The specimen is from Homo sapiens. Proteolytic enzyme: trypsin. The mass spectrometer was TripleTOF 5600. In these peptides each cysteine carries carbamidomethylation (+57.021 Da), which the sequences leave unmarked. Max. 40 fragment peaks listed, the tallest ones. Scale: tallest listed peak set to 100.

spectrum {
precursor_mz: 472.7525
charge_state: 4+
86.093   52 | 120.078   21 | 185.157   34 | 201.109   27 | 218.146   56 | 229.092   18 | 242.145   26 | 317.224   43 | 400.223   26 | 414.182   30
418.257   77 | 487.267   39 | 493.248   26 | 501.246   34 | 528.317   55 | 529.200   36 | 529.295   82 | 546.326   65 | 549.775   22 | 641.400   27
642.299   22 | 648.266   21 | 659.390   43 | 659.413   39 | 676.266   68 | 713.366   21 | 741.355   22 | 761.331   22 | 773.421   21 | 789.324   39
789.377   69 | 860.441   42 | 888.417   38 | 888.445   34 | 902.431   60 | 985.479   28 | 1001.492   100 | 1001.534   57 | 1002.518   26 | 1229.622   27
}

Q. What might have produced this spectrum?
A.
#1 VLDFEHFLPMLQTVAK | 99%

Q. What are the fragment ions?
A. 218.146 [y2], 317.224 [y3], 528.317 [y5-H2O], 529.200 [internal DFEH], 529.295 [y5-NH3], 546.326 [y5], 549.775 [b9^2], 641.400 [y6-H2O], 659.413 [y6], 741.355 [b6], 773.421 [y7-NH3], 888.417 [b7], 1001.492 [b8], 1229.622 [b10]

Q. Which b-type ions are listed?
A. b6, b7, b8, b9 and b10.

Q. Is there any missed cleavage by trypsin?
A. Missed sites: 0.

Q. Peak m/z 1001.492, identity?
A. m/z 1001.492 corresponds to b8, i.e. the first 8 residues (VLDFEHFL), charge 1+.